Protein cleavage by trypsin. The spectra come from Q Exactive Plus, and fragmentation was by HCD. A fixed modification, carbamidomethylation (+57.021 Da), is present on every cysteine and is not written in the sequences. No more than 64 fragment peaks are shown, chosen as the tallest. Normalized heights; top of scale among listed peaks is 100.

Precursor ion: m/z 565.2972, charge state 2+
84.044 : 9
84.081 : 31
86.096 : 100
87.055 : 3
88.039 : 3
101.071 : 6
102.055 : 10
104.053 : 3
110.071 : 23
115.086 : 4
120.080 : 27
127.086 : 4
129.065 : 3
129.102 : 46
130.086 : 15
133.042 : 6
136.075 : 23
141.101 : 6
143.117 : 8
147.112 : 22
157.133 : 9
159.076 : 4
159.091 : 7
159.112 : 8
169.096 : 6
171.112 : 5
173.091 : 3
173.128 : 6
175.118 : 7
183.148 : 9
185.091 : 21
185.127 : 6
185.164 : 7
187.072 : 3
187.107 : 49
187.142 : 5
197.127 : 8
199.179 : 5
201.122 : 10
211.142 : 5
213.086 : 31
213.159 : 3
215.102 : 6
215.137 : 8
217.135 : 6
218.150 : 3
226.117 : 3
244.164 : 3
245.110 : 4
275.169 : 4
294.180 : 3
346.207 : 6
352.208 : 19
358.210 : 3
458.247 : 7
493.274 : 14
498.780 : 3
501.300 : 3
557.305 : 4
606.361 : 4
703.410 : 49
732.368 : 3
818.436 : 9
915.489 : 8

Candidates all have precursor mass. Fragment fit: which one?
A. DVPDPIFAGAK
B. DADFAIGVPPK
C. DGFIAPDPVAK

(A)
Tally of matched b and y ions: 12 for A, 3 for B and 2 for C.

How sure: 0.99
Labelled peaks: 147.112 -> y1 | 218.150 -> y2 | 275.169 -> y3 | 346.207 -> y4 | 493.274 -> y5 | 606.361 -> y6 | 703.410 -> y7 | 352.208 -> y7++ | 818.436 -> y8 | 915.489 -> y9 | 458.247 -> y9++ | 215.102 -> b2 | 129.102 -> y1-H2O | 130.086 -> y1-NH3 | 201.122 -> y2-NH3 | 498.780 -> y10-H2O++ | 88.039 -> a1 | 187.107 -> a2 | 101.071 -> int(AG-CO) | 129.065 -> int(AG) | 183.148 -> int(PI-CO) | 185.091 -> int(PD-CO) | 197.127 -> int(VP) | 211.142 -> int(PI) | 213.086 -> int(PD) | 358.210 -> int(PIF) | 557.305 -> int(PIFAGA) | 84.081 -> imm(K-NH3) | 86.096 -> imm(L/I) | 120.080 -> imm(F)